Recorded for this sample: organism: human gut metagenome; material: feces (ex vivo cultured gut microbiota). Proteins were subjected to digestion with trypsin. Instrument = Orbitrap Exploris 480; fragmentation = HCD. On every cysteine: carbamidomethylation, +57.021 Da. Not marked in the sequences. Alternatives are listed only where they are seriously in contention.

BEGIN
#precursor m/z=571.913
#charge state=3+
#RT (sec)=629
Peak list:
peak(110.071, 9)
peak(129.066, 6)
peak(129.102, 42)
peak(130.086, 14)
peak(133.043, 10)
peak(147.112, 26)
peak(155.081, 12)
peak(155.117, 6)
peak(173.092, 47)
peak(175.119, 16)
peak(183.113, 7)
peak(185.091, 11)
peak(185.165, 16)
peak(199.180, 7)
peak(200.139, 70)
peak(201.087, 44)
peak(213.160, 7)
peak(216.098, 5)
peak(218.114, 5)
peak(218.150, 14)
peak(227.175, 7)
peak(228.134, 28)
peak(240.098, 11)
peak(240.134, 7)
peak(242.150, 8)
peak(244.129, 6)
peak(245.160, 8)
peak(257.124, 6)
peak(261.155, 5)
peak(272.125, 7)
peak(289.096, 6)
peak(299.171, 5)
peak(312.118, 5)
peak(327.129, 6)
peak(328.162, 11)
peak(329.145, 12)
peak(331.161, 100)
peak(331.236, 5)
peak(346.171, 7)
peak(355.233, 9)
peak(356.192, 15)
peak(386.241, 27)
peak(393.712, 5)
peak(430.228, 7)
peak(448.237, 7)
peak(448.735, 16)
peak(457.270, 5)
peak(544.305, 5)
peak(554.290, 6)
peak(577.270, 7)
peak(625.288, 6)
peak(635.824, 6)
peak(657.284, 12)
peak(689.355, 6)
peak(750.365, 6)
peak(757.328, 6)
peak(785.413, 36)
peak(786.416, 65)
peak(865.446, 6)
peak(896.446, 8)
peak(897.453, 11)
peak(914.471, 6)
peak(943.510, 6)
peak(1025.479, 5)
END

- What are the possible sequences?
    AEAECGACSGKM(+15.99)DLAK, probability 99%

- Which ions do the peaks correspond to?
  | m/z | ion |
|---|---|
| 129.102 | y1-H2O |
| 130.086 | y1-NH3 |
| 133.043 | immonium C(cam) |
| 147.112 | y1 |
| 173.092 | a2 |
| 200.139 | y2-H2O |
| 201.087 | b2 |
| 218.150 | y2 |
| 244.129 | a3 |
| 272.125 | b3 |
| 289.096 | int(CGA) |
| 331.236 | y3 |
| 577.270 | y11++ |
| 625.288 | y12-CH4SO++ |
| 657.284 | y12++ |
| 757.328 | y14++ |
| 865.446 | y8 |
| 1025.479 | y9 |

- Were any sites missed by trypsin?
  1, C-terminal to K11.

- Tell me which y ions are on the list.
  y1, y2, y3, y8, y9, y11, y12 and y14.

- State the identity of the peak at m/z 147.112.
  m/z 147.112 is y1: the last residue (K), charge 1+.